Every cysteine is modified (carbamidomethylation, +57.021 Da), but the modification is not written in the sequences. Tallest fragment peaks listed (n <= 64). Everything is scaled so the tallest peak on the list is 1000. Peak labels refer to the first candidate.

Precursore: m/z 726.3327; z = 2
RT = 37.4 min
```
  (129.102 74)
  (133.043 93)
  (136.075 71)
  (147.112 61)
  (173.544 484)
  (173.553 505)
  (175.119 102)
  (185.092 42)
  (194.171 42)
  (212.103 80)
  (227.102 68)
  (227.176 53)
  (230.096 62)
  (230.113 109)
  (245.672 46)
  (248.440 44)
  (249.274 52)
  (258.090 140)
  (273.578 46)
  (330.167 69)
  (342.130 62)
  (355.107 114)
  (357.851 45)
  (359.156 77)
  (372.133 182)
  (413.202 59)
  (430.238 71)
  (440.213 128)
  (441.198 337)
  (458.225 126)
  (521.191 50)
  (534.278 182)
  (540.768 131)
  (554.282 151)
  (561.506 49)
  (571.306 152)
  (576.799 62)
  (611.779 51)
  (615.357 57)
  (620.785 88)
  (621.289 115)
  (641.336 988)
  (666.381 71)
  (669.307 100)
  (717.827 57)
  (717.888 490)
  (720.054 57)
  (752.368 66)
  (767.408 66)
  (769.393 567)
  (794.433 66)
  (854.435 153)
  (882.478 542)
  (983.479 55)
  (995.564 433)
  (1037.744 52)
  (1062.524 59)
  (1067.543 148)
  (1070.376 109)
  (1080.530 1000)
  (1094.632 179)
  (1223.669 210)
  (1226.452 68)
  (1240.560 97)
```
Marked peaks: 175.119 y1 +R, 767.408 y7, 854.435 y8 +S, 983.479 y9 +E, 1080.530 y10 +P, 540.768 y10^2, 1240.560 y11 +C, 620.785 y11^2, 669.307 y12^2 +P, 212.103 b2 +NP, 372.133 b3 +C, 1062.524 y10-H2O, 611.779 y11-H2O^2, 355.107 b3-NH3, 717.827 precursor-NH3^2, 133.043 immonium C(cam), 621.289 y11^2 13C
Top hit: NPCPESSASFLSR (99%)
Chemical formula: C60H94N18O22S | Precursor mass error: -0.2 ppm | Matched intensity: 25% | Cleavages seen: 7 of 12 | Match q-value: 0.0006 | From protein: Multidrug resistance-associated protein 1 (Abcc1, O35379) | Protein positions: 206-218 | Species: Mus musculus | Precursor neutral mass: 1450.651 Da | Stretches of unproven order: S7-S12

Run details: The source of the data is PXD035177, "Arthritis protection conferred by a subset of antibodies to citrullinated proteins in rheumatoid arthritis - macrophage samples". Sample origin: Mus musculus. The digest was prepared with trypsin. Instrument used: Orbitrap Fusion Lumos. Fragmentation used: HCD.